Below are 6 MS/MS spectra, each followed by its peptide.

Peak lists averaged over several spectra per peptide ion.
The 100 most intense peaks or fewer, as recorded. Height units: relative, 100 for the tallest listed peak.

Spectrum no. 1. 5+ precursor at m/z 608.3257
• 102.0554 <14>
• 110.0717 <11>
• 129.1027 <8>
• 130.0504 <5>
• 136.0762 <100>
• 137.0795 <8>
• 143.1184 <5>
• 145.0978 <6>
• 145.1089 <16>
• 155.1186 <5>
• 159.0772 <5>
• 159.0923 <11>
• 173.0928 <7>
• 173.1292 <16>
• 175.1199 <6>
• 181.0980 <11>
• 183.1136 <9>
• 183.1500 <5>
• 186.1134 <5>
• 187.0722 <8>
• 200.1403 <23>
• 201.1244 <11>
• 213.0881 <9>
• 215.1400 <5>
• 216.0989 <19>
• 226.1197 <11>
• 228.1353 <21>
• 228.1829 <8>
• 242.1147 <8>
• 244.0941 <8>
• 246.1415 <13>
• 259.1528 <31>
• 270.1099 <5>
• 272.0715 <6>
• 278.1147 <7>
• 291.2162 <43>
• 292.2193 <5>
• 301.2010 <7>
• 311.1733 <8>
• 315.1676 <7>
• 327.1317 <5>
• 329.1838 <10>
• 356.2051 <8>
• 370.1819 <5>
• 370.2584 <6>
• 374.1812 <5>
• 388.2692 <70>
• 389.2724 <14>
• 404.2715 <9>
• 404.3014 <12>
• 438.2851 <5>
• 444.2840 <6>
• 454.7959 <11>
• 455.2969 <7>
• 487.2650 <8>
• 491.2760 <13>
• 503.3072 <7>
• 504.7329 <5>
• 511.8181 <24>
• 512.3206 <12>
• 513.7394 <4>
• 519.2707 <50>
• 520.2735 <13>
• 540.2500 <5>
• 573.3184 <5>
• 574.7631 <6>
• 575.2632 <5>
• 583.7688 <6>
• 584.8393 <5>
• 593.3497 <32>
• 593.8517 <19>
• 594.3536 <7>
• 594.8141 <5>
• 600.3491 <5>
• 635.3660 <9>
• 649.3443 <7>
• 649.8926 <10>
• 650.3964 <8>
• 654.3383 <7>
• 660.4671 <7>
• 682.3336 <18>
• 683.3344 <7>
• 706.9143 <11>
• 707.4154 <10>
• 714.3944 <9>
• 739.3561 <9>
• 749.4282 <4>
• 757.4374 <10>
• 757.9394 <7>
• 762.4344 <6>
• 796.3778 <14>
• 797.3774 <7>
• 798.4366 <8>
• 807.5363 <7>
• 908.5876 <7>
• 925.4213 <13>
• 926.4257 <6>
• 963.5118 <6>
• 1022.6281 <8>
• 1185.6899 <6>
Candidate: [+144.1021]-NPYYGGETASLNLTNLYNTFK[+144.1021]PK[+144.1021] - 99%
Calculated mass: 3036.5922 Da | Order taken from the database: T8-L13
Peak identities:
102.0554,Imm-E
136.0762,Imm-Y
137.0795,Imm-Y 13C
145.0978,internal TA-CO
145.1089,intact tag
159.0772,internal AS
173.0928,internal TA
173.1292,internal SL-CO
183.1136,internal SL-H2O
187.0722,internal GE
200.1403,internal LN-CO
201.1244,internal SL
215.1400,internal LT
216.0989,internal TN
228.1353,internal LN
244.0941,internal GGE
259.1528,b1
278.1147,internal YN
291.2162,y1
292.2193,y1 13C
311.1733,internal NLT-H2O
315.1676,internal SLN
327.1317,internal YY
329.1838,internal NLT
356.2051,b2
370.2584,y2-H2O
388.2692,y2
389.2724,y2 13C
404.2715,y4^2
454.7959,y5^2
455.2969,y5^2 13C
491.2760,a3
503.3072,y6-NH3^2
511.8181,y6^2
512.3206,y6^2 13C
519.2707,b3
520.2735,b3 13C
584.8393,y7-NH3^2
593.3497,y7^2
593.8517,y7^2 13C
594.3536,y7^2 13C2
635.3660,internal NTFK[+144.1021]
649.8926,y8^2
650.3964,y8^2 13C
654.3383,a4
660.4671,y3
682.3336,b4
683.3344,b4 13C
706.9143,y9^2
707.4154,y9^2 13C
739.3561,b5
757.4374,y10^2
757.9394,y10^2 13C
796.3778,b6
797.3774,b6 13C
807.5363,y4
908.5876,y5
925.4213,b7
926.4257,b7 13C
1022.6281,y6
1185.6899,y7

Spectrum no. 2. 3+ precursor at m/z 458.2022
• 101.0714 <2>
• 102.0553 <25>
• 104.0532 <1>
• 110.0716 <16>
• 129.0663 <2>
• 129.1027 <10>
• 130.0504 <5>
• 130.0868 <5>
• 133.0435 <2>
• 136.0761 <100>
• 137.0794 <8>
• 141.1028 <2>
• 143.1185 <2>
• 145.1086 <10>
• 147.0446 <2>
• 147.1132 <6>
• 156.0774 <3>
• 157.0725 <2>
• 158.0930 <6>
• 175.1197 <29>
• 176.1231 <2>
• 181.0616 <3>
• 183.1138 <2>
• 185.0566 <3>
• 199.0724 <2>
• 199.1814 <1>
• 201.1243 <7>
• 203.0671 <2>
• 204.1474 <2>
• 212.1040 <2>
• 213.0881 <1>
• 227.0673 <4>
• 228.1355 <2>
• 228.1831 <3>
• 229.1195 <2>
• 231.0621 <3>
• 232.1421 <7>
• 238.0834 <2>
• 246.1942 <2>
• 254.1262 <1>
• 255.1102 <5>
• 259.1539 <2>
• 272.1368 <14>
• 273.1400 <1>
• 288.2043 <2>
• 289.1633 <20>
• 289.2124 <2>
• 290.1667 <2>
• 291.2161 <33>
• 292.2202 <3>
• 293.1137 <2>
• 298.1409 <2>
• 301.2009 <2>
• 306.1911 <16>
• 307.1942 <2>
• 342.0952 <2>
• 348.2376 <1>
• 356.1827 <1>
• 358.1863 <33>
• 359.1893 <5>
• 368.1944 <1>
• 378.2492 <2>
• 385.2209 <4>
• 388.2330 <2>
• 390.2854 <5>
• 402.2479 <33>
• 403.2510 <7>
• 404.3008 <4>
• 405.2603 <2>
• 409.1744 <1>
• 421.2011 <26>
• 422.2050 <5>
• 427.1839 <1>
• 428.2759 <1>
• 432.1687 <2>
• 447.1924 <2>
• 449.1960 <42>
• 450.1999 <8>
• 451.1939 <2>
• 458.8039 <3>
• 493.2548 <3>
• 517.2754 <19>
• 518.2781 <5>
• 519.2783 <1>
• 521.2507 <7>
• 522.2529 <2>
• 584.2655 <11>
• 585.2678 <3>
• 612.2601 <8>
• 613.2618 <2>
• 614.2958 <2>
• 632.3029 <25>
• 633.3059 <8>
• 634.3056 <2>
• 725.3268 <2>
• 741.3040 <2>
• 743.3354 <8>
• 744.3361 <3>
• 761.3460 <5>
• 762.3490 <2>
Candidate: [+144.1021]-SGC[+57.0215]YEDDINR - 99%
Calculated mass: 1371.5847 Da | Order taken from the database: I8-N9
Peak identities:
102.0553,Imm-E
133.0435,Imm-C(cam)
136.0761,Imm-Y
137.0794,Imm-Y 13C
145.1086,intact tag
158.0930,y1-NH3
175.1197,y1
176.1231,y1 13C
201.1243,internal DI-CO
203.0671,internal DD-CO
204.1474,a1
228.1355,internal IN
229.1195,internal DI
231.0621,internal DD
232.1421,b1
272.1368,y2-NH3
273.1400,y2-NH3 13C
289.1633,b2
290.1667,b2 13C
293.1137,internal YE
385.2209,y3-NH3
402.2479,y3
403.2510,y3 13C
421.2011,a3
422.2050,a3 13C
449.1960,b3
450.1999,b3 13C
517.2754,y4
518.2781,y4 13C
519.2783,y4 13C2
584.2655,a4
585.2678,a4 13C
612.2601,b4
613.2618,b4 13C
614.2958,y5-H2O
632.3029,y5
633.3059,y5 13C
634.3056,y5 13C2
741.3040,b5
743.3354,y6-H2O
744.3361,y6-H2O 13C
761.3460,y6
762.3490,y6 13C

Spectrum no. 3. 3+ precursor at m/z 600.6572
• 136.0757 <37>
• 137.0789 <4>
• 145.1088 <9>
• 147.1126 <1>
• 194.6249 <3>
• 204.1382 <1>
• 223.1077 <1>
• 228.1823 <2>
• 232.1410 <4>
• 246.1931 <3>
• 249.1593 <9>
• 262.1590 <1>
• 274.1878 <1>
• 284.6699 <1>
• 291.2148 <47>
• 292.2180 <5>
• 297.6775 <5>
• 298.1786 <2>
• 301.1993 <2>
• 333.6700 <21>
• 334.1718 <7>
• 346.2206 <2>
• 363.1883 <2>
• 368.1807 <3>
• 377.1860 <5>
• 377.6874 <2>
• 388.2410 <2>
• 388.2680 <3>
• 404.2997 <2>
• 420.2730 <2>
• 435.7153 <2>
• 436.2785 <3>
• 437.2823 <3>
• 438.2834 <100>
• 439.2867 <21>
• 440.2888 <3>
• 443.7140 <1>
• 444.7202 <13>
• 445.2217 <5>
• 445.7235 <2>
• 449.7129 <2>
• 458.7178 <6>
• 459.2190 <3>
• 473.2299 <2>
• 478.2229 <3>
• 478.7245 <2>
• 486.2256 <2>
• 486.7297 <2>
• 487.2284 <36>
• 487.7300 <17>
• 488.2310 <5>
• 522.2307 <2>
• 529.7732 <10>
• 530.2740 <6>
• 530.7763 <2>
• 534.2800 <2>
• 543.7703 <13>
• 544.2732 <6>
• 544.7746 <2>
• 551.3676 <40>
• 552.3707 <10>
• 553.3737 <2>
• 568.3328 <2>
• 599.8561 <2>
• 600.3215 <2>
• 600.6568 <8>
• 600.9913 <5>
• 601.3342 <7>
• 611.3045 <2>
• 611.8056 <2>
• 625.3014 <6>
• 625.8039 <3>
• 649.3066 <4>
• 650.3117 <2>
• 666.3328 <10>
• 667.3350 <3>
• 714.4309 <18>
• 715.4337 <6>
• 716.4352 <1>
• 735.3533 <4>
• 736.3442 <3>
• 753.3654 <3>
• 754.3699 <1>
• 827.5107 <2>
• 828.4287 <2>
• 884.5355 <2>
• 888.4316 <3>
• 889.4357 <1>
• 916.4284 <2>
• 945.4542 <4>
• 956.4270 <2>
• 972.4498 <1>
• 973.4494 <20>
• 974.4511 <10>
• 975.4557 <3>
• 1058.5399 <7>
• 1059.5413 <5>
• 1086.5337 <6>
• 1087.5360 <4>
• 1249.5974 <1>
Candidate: [+144.1021]-SRYDSYGLYIFK[+144.1021] - 99%
Calculated mass: 1798.9498 Da | Order taken from the database: Y3-D4
Peak identities:
136.0757,Imm-Y
137.0789,Imm-Y 13C
145.1088,intact tag
194.6249,b2^2
232.1410,b1
274.1878,y1-NH3
291.2148,y1
292.2180,y1 13C
333.6700,b4^2
334.1718,internal YGL
368.1807,b5-H2O^2
377.1860,b5^2
377.6874,b5^2 13C
388.2410,b2
420.2730,y2-H2O
438.2834,y2
439.2867,y2 13C
440.2888,y2 13C2
449.7129,b6-H2O^2
458.7178,b6^2
459.2190,b6^2 13C
478.2229,b7-H2O^2
478.7245,b7-H2O^2 13C
487.2284,b7^2
487.7300,b7^2 13C
488.2310,b7^2 13C2
522.2307,internal RYDS
534.2800,b3-NH3
543.7703,b8^2
544.2732,b8^2 13C
544.7746,b8^2 13C2
551.3676,y3
552.3707,y3 13C
553.3737,y3 13C2
600.6568,precursor^3
600.9913,precursor^3 13C
601.3342,precursor^3 13C2
625.3014,b9^2
625.8039,b9^2 13C
649.3066,b4-NH3
650.3117,b4-NH3 13C
666.3328,b4
667.3350,b4 13C
714.4309,y4
715.4337,y4 13C
716.4352,y4 13C2
735.3533,b5-H2O
736.3442,b5-NH3
753.3654,b5
754.3699,b5 13C
827.5107,y5
884.5355,y6
888.4316,a6
889.4357,a6 13C
916.4284,b6
945.4542,a7
956.4270,b7-NH3
973.4494,b7
974.4511,b7 13C
975.4557,b7 13C2
1058.5399,a8
1059.5413,a8 13C
1086.5337,b8
1087.5360,b8 13C
1249.5974,b9

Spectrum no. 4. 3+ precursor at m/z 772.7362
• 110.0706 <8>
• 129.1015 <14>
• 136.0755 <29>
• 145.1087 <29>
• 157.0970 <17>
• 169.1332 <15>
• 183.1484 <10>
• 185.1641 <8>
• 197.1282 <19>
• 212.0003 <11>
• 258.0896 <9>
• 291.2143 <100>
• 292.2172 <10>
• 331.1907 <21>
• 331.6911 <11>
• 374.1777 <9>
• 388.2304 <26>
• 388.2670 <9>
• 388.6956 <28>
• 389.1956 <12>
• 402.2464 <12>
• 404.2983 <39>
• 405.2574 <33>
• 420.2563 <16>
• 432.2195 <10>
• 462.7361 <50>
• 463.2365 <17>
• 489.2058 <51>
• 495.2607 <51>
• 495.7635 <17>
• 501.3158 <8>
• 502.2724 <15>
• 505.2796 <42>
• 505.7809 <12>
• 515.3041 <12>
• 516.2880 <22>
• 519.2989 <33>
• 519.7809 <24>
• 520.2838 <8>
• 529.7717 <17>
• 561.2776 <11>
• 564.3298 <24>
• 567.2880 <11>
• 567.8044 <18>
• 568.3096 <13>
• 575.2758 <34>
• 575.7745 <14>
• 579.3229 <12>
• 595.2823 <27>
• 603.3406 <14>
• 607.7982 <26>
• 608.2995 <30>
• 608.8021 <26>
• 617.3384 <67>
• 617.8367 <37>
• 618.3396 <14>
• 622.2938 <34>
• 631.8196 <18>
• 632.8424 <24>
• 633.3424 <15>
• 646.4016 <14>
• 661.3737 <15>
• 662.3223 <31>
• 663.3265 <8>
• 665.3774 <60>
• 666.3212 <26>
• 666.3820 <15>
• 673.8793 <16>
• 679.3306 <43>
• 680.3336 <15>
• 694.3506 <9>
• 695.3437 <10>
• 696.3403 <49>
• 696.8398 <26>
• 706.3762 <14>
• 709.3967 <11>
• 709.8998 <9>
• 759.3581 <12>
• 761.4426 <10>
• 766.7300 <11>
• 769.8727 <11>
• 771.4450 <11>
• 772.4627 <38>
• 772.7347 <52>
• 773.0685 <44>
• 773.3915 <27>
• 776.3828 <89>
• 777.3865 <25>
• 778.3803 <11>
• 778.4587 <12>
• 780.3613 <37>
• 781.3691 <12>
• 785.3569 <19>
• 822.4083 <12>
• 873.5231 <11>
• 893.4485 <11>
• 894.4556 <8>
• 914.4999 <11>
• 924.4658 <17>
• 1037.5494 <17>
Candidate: [+144.1021]-NDDIK[+144.1021]DC[+57.0215]IEFLTC[+57.0215]LK[+144.1021] - 99%
Calculated mass: 2315.1867 Da | Order taken from the database: N1-D2, I4-D6
Peak identities:
145.1087,intact tag
291.2143,y1
292.2172,y1 13C
374.1777,b2
404.2983,y2
489.2058,b3
495.2607,b6^2
495.7635,b6^2 13C
501.3158,internal DIK[+144.1021]
564.3298,y3
575.2758,b7^2
575.7745,b7^2 13C
631.8196,b8^2
665.3774,y4
666.3820,y4 13C
696.3403,b9^2
696.8398,b9^2 13C
766.7300,precursor-H2O^3
769.8727,b10^2
772.7347,precursor^3
773.0685,precursor^3 13C
773.3915,precursor^3 13C2
778.4587,y5
914.4999,y12^2
1037.5494,y7-NH3

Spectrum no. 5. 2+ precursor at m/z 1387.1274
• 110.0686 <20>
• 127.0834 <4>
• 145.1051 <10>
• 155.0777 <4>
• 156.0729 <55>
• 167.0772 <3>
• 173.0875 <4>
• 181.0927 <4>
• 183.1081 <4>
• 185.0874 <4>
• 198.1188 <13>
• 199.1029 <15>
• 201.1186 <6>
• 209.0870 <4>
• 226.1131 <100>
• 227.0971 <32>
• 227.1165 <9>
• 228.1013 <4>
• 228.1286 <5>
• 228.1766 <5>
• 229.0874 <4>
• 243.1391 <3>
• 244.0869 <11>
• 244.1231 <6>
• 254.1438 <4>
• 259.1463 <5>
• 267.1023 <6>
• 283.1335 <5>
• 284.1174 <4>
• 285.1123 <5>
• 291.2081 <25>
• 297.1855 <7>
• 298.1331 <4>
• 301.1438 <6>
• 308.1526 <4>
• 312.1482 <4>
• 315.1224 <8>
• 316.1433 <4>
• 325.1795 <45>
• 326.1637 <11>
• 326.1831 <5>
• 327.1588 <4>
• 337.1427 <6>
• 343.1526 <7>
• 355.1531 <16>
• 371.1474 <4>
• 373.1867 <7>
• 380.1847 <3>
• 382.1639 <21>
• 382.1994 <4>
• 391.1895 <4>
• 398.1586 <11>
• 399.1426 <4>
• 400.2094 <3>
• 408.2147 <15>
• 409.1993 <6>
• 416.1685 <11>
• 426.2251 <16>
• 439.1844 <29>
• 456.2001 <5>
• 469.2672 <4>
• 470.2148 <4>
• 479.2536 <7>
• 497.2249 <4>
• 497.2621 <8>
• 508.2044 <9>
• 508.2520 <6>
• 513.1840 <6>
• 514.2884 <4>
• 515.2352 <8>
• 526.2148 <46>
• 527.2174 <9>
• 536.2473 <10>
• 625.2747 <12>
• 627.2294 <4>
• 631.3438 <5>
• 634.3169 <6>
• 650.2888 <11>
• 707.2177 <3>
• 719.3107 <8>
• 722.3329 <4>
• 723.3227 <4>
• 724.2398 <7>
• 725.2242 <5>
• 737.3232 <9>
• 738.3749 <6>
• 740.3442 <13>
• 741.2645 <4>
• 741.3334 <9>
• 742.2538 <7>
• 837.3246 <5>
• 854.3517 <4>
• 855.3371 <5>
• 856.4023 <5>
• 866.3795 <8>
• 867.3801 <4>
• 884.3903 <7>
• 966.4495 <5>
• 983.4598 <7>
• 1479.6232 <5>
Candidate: [+144.1021]-NNYNSFVVPGNMNSNNNDNNDK[+144.1021] - 90%
Calculated mass: 2772.2402 Da | Order taken from the database: V8-D18, N19-D21
Peak identities:
145.1051,intact tag
259.1463,b1
291.2081,y1
373.1867,b2
508.2520,a3
536.2473,b3
634.3169,y4
650.2888,b4
719.3107,b5-H2O
737.3232,b5
837.3246,y14-H2O^2
856.4023,a6
866.3795,b6-H2O
867.3801,b6-H2O 13C
884.3903,b6
983.4598,b7

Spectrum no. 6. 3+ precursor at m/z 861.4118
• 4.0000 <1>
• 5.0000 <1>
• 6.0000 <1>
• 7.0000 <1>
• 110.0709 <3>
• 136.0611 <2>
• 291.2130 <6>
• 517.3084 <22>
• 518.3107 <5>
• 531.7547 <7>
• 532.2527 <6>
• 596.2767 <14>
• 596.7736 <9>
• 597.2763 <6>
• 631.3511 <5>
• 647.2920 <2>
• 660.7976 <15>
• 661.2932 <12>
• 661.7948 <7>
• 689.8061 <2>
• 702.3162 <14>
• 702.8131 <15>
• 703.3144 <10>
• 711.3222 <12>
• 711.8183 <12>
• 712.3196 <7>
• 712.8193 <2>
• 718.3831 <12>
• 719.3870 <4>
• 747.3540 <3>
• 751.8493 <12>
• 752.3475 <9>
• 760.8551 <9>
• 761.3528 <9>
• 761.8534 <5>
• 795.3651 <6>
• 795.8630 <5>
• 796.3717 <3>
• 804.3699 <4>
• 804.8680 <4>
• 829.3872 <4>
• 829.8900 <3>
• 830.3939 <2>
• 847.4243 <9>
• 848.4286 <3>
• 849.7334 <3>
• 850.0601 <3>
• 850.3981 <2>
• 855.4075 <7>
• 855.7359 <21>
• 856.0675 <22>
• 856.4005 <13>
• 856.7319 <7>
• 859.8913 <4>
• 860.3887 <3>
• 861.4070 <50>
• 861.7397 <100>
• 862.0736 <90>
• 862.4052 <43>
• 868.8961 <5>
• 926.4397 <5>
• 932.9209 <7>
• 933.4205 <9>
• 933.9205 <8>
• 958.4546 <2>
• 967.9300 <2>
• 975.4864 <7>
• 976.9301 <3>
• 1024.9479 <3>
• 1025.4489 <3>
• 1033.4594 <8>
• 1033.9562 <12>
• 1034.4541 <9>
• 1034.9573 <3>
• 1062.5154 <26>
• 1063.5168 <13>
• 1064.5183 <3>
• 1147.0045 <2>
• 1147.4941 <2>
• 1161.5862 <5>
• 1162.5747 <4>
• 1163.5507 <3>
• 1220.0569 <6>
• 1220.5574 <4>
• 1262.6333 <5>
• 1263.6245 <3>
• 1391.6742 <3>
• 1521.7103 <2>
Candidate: [+144.1021]-NAHETVEHEETVSQESNPEK[+144.1021] - 99%
Calculated mass: 2581.2136 Da | Order taken from the database: N1-E7, P18-E19
Peak identities:
110.0709,Imm-H
291.2130,y1
517.3084,y3
518.3107,y3 13C
531.7547,b8^2
532.2527,b8^2 13C
631.3511,y4
660.7976,b10^2
661.2932,b10^2 13C
661.7948,b10^2 13C2
702.3162,b11-H2O^2
702.8131,b11-NH3^2
703.3144,b11-NH3^2 13C
711.3222,b11^2
711.8183,b11^2 13C
712.3196,b11^2 13C2
712.8193,b11^2 13C3
718.3831,y5
719.3870,y5 13C
751.8493,b12-H2O^2
752.3475,b12-H2O^2 13C
760.8551,b12^2
761.3528,b12^2 13C
761.8534,b12^2 13C2
795.3651,b13-H2O^2
795.8630,b13-H2O^2 13C
796.3717,b13-H2O^2 13C2
804.3699,b13^2
804.8680,b13^2 13C
829.3872,y13^2
829.8900,y13^2 13C
830.3939,y13^2 13C2
847.4243,y6
848.4286,y6 13C
855.4075,precursor-H2O^3
855.7359,precursor-NH3^3
856.0675,precursor-NH3^3 13C
856.4005,precursor-NH3^3 13C2
856.7319,precursor-NH3^3 13C3
861.4070,precursor^3
861.7397,precursor^3 13C
862.0736,precursor^3 13C2
862.4052,precursor^3 13C3
932.9209,b15^2
933.4205,b15^2 13C
933.9205,b15^2 13C2
958.4546,y7-NH3
967.9300,b16-NH3^2
975.4864,y7
1024.9479,b17-NH3^2
1025.4489,b17-NH3^2 13C
1033.4594,b17^2
1033.9562,b17^2 13C
1034.4541,b17^2 13C2
1034.9573,b17^2 13C3
1062.5154,b8
1063.5168,b8 13C
1064.5183,b8 13C2
1161.5862,y9
1162.5747,y9 13C
1262.6333,y10
1263.6245,y10 13C
1391.6742,y11

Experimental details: Sample from Plasmodium falciparum. The data were collected using HCD fragmentation.